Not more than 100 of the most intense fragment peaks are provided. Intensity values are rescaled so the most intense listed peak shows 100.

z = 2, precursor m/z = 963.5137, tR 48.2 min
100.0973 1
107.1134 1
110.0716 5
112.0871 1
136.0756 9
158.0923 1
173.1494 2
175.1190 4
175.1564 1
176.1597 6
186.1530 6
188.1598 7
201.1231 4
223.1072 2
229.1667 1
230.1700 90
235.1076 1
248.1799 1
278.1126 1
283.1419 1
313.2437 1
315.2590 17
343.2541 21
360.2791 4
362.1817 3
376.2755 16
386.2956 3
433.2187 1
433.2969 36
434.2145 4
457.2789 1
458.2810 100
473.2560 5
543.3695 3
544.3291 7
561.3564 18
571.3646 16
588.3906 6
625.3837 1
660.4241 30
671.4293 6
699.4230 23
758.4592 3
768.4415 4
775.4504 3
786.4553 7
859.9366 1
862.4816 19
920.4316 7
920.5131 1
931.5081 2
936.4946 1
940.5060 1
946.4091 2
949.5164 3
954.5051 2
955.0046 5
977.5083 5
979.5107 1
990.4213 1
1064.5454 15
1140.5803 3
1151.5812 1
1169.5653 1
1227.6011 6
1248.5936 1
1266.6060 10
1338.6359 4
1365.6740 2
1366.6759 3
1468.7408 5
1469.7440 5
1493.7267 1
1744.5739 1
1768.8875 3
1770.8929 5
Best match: [+229.1629]-LDLQSYDSDVQGK[+229.1629]
Match probability: 99%
Also possible: none in contention
Modified residues: a TMT 6/10/11-plex tag on the N-terminus and a TMT 6/10/11-plex tag on K13
Elemental formula: C78[13C]8H138N18[15N]2O29
Error: -1.0 ppm
Share of listed intensity explained: 82%
Bond coverage: 12 of 12
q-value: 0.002
Protein: Spermine synthase (Sms, P97355)
Protein positions: 71-83
Cleavage: one end was not made by the enzyme
Residues the ladder does not order: none
Explained peaks:
mz,ion
376.2755,y1 +K[+229.1629]
433.2969,y2 +G
561.3564,y3 +Q
660.4241,y4 +V
775.4504,y5 +D
862.4816,y6 +S
977.5083,y7 +D
1140.5803,y8 +Y
1227.6011,y9 +S
1468.7408,y11 +LQ
343.2541,b1 +[+229.1629]-L
458.2810,b2 +D
571.3646,b3 +L
699.4230,b4 +Q
786.4553,b5 +S
949.5164,b6 +Y
1064.5454,b7 +D
1151.5812,b8 +S
1266.6060,b9 +D
1365.6740,b10 +V
1493.7267,b11 +Q
544.3291,y3-NH3
1338.6359,y10-NH3
768.4415,b5-H2O
931.5081,b6-H2O
1248.5936,b9-H2O
315.2590,a1
543.3695,a3
671.4293,a4
758.4592,a5
954.5051,precursor-H2O^2
955.0046,precursor-NH3^2
136.0756,immonium Y
230.1700,whole tag
1469.7440,y11 isotope

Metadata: The sample under study is from Mus musculus. Conditions of this sample: strain: C57BL/6 background; material: tibialis anterior muscle; health: mixed: healthy and Duchenne muscular dystrophy models; time: 16 weeks of age; multiplexed genotypes: wild type, mdx, mdx52 (3 mice each); fraction: IEF fraction 09. The enzyme used for digestion was trypsin. Run on Q Exactive, fragmented with HCD.